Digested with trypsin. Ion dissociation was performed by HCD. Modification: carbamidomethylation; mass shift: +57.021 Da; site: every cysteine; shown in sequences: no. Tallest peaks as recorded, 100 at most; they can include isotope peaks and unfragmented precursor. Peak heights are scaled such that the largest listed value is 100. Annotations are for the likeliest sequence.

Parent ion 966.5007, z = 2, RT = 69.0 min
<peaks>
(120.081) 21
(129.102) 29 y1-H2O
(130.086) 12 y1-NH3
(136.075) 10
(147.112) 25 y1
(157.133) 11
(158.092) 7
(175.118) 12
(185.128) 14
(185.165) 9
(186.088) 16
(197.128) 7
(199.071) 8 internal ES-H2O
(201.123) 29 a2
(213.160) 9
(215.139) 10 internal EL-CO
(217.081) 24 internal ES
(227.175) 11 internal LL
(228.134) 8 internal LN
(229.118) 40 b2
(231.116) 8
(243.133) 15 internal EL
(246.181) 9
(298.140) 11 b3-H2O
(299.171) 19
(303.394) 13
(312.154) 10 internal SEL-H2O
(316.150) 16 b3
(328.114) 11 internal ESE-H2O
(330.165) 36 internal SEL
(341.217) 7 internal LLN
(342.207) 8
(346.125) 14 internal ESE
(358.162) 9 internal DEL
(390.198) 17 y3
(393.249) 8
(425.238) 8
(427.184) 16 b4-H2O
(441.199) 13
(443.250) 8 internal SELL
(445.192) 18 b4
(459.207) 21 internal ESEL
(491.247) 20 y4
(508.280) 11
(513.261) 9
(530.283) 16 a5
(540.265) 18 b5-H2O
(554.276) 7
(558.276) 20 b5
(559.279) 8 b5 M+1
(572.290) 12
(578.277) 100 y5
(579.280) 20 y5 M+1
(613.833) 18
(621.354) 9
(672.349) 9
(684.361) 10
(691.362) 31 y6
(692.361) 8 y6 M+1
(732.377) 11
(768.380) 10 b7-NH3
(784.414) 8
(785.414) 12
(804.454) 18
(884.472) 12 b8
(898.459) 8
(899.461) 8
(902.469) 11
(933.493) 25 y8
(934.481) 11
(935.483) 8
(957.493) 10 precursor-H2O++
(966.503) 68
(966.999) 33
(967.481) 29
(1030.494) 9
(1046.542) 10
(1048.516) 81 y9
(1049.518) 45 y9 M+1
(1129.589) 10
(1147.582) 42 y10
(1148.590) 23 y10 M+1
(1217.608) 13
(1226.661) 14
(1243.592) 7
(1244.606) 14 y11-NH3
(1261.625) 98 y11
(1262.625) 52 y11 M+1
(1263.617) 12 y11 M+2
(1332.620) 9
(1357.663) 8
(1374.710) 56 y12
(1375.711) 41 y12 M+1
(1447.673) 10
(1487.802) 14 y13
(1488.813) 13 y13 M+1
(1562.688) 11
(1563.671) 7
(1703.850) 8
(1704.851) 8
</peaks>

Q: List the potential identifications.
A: VESELLNVDELISTNEK, probability 90%

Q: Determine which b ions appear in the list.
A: b2, b3, b4, b5 and b8.

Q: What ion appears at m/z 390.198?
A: Ion y3 is the peak at m/z 390.198: the last 3 residues (NEK), charge 1+.